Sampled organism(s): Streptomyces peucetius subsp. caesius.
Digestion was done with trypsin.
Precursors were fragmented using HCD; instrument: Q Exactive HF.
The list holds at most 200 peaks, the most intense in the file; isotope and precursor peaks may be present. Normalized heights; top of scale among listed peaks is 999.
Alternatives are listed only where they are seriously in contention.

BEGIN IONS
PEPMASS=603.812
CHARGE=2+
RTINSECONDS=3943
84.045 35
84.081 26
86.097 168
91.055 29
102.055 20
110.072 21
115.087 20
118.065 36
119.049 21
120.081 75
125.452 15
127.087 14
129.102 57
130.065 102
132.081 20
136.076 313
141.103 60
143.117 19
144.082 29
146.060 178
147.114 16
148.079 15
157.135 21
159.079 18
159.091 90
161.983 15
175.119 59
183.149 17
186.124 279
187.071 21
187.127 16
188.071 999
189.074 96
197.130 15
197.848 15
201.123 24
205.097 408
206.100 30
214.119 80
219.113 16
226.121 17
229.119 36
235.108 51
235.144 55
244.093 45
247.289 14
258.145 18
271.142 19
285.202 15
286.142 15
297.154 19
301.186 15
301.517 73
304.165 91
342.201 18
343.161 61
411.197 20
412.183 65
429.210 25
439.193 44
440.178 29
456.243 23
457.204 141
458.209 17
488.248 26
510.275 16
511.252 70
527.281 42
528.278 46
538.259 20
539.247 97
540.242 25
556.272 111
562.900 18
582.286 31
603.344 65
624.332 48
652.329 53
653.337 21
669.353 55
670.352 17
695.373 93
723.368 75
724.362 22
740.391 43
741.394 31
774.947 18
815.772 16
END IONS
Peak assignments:
ion	m/z
y1 +W	205.097
y2 +V	304.165
y4 +AY	538.259
b2 +[Carbamidomethyl]-GV	214.119
b3 +G	271.142
b5 +GE	457.204
b6 +V	556.272
b7 +L	669.353
b8 +A	740.391
b5-18	439.193
a2	186.124
a5	429.210
a6	528.278
int(GGE)	244.093
int(GEV)	286.142
int(EVL)	342.201
int(VGGE)	343.161
immonium E-18	84.045
immonium L/I	86.097
immonium E	102.055
immonium Y	136.076
immonium W	159.091
a2 isotope	187.127
y1 isotope	206.100
b5 isotope	458.209
b7 isotope	670.352
b8 isotope	741.394
Peptide: [Carbamidomethyl]-GVGGEVLAYVW, tentative, 60% / GVGGE[Carbamidomethyl]VLAYVW, doubtful, 5% / other, doubtful, 35%
Observed mass: 1205.609 Da